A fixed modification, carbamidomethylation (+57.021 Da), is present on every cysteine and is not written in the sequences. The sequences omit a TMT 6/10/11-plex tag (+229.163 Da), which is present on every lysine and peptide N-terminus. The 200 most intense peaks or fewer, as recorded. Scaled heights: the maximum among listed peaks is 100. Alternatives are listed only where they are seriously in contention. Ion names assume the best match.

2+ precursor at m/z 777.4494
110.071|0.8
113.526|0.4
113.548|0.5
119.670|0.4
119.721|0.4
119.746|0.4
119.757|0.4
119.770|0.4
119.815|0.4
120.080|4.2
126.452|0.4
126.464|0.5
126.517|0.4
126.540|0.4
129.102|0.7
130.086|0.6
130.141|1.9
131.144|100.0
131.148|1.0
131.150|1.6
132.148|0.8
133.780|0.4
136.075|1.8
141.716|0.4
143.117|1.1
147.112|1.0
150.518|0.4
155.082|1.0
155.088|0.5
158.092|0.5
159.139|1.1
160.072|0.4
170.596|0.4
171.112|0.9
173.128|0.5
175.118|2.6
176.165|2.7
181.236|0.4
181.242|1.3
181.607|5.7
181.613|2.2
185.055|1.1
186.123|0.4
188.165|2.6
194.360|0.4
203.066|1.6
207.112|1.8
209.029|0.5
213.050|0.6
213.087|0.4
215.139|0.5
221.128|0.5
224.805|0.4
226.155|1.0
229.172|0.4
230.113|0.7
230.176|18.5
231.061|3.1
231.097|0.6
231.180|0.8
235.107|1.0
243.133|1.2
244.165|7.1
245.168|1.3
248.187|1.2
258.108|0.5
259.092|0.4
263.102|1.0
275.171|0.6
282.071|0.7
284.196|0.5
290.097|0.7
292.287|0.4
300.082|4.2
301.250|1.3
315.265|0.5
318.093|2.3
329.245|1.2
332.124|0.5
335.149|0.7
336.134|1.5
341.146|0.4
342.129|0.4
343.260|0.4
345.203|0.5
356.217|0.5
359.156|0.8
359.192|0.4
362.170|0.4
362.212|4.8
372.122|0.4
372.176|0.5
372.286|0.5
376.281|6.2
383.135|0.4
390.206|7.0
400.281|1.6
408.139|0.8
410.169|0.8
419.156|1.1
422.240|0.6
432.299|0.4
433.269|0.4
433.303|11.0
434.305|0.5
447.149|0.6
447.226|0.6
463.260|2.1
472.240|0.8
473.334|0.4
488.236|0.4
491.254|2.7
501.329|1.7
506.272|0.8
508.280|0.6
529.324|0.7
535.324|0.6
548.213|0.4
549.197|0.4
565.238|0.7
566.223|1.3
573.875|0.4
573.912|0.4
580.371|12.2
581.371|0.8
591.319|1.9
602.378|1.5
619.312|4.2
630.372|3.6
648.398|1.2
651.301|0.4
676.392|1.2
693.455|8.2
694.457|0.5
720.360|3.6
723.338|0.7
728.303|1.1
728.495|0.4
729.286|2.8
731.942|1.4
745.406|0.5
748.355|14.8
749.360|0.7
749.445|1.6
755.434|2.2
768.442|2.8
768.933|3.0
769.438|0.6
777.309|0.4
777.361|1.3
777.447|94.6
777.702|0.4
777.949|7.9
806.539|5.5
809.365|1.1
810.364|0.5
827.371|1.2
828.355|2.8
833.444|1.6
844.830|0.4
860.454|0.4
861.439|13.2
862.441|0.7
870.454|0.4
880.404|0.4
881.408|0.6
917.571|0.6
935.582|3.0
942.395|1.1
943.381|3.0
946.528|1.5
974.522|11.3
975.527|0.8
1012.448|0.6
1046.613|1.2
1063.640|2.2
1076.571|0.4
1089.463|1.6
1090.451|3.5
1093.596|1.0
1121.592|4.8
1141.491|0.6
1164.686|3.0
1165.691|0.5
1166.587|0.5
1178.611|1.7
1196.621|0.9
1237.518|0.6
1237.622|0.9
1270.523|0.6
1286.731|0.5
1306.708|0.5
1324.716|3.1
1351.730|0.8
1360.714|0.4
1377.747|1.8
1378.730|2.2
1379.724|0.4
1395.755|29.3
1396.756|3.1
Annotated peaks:
- y1 +K, 376.281
- y2 +G, 433.303
- y3 +F, 580.371
- y4 +L, 693.455
- y5 +L, 806.539
- y6 +E, 935.582
- y7 +Q, 1063.640
- y8 +T, 1164.686
- b1 +C, 390.206
- b2 +T, 491.254
- b3 +Q, 619.312
- b4 +E, 748.355
- b5 +L, 861.439
- b6 +L, 974.522
- b7 +F, 1121.592
- b8 +G, 1178.611
- y6-H2O, 917.571
- y7-NH3, 1046.613
- a1, 362.212
- a2, 463.260
- a3, 591.319
- a4, 720.360
- a5, 833.444
- a6, 946.528
- a7, 1093.596
- precursor-H2O 2+, 768.442
- precursor-NH3 2+, 768.933
- precursor 2+, 777.447
- int. EL-CO, 215.139
- int. TQ, 230.113
- int. EL, 243.133
- int. QE, 258.108
- int. TQE-H2O, 341.146
- int. ELL, 356.217
- int. TQE, 359.156
- int. TQEL, 472.240
- Imm-F, 120.080
- reporter ion, 130.141
- reporter ion, 131.144
- reporter ion, 131.148
- reporter ion, 131.150
- reporter ion iso1, 132.148
- y2 iso1, 434.305
- y3 iso1, 581.371
- y4 iso1, 694.457
- b4 iso1, 749.360
- precursor-NH3 2+ iso1, 769.438
- precursor 2+ iso1, 777.949
- b5 iso1, 862.441
- b6 iso1, 975.527
- y8 iso1, 1165.691
Candidate: CTQELLFGK
Estimated confidence: 99%
Modifications: only the fixed ones
Precursor mass error: +9.9 ppm
Intensity explained: 64%
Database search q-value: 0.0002
Organism: Escherichia coli
Measured neutral mass: 1552.884 Da

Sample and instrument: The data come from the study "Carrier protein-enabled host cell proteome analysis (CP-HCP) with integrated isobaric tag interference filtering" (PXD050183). The sample under study is from Escherichia coli. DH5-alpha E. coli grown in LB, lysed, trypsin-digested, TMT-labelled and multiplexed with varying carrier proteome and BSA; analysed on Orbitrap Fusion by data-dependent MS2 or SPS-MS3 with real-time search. Conditions of this sample: strain: DH5-alpha; material: cell lysate digest; medium: LB broth. Digestion of the proteins employed trypsin. These are HCD spectra acquired on Orbitrap Fusion.